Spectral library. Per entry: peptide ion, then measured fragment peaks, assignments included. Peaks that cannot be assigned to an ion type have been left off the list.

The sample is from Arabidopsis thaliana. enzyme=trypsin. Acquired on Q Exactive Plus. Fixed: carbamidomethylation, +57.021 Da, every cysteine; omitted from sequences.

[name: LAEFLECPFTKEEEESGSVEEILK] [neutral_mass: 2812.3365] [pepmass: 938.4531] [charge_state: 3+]
M/Z	intensity (%)	ion
201.0872	17	int. AE
215.1391	18	int. LE-CO
217.0821	24	int. ES
243.1344	21	int. LE
249.1232	24	int. FT
259.0920	20	int. EE
260.1963	35	y2
261.1595	21	int. FL
277.1177	31	int. EF
290.0807	20	int. EC
314.1710	90	b3
348.1548	35	int. AEF
373.2807	23	y3
390.2020	23	int. EFL
403.1634	17	int. LEC
433.2451	27	a4
461.2414	54	b4
474.2700	17	int. PFTK
502.3218	28	y4
631.3662	35	y5
730.4321	17	y6
803.3968	20	y14²⁺
863.4037	20	b7
874.4943	61	y8
961.5243	80	y9
967.4767	22	y17-NH3²⁺
975.9794	100	y17²⁺
990.4518	30	b17-NH3²⁺
1046.9910	19	y18-H2O²⁺
1055.9999	68	y18²⁺
1090.5591	62	y10
1111.5052	24	y19-H2O²⁺
1120.5172	56	y19²⁺
1177.0693	37	y20²⁺
1177.5667	67	y20²⁺ isotope
1219.6112	33	y11
1250.5985	39	y21²⁺
1315.1025	32	y22²⁺
1348.6385	29	y12
1350.6334	17	y23²⁺
1477.6973	31	y13
1605.7896	21	y14
Est. probability: 0.99

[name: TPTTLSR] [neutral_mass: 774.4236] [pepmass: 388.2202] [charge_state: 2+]
M/Z	intensity (%)	ion
60.0452	8	Imm-S
70.0658	62	Imm-P
74.0607	34	a1
86.0970	100	Imm-L/I
112.0872	5	Imm-R-NH3
171.1129	26	a2
173.1281	5	int. LS-CO
175.1194	19	y1
187.1440	9	int. TL-CO
199.1075	14	b2
201.1231	6	int. LS
215.1389	4	int. TL
337.6953	39	y6²⁺
375.2369	10	y3
476.2836	22	y4
559.3189	3	y5-H2O
577.3305	36	y5
674.3802	6	y6
Est. probability: 0.99

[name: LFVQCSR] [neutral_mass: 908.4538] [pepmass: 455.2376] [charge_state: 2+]
M/Z	intensity (%)	ion
72.0814	85	Imm-V
84.0447	18	Imm-Q-NH3
86.0969	100	Imm-L/I
101.0713	11	Imm-Q
120.0809	68	Imm-F
158.0925	5	y1-NH3
175.1190	27	y1
233.1644	30	a2
261.1595	13	b2
422.1806	7	y3
550.2397	16	y4
648.3154	6	b5
649.3100	32	y5
796.3754	10	y6
Est. probability: 0.90